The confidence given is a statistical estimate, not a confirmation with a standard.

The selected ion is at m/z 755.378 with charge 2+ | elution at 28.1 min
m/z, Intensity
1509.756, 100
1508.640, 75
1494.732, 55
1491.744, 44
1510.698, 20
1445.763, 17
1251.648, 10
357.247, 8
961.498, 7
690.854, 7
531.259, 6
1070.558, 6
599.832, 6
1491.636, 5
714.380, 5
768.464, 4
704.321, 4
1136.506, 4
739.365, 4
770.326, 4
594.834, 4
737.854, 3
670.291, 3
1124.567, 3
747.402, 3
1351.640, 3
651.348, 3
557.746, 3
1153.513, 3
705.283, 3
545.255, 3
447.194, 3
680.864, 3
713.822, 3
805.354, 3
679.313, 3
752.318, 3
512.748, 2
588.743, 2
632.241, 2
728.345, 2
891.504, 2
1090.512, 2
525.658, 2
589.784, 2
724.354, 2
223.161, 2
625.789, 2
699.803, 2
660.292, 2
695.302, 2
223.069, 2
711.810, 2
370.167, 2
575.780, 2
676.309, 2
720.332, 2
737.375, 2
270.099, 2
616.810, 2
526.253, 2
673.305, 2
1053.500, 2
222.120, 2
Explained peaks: y(3) +PIK (357.247), y(8) (961.498), y(9) +Y (1124.567), y(11) 2+ +QK (690.854), b(9) (1153.513), b(10) 2+ +P (625.789), b(4)-H2O (531.259), b(5)-H2O (660.292), b(9)-NH3 (1136.506), precursor (1509.756)
Call: EQKYEM(ox)NLTPIK
Match probability: 0.90
Modified residues: oxidation on M6 | Formula: C66H108N16O22S | Cleavages seen: 5 of 11 | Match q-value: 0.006

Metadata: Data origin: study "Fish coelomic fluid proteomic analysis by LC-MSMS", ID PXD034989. Proteolytic enzyme: trypsin. Measured on timsTOF Pro.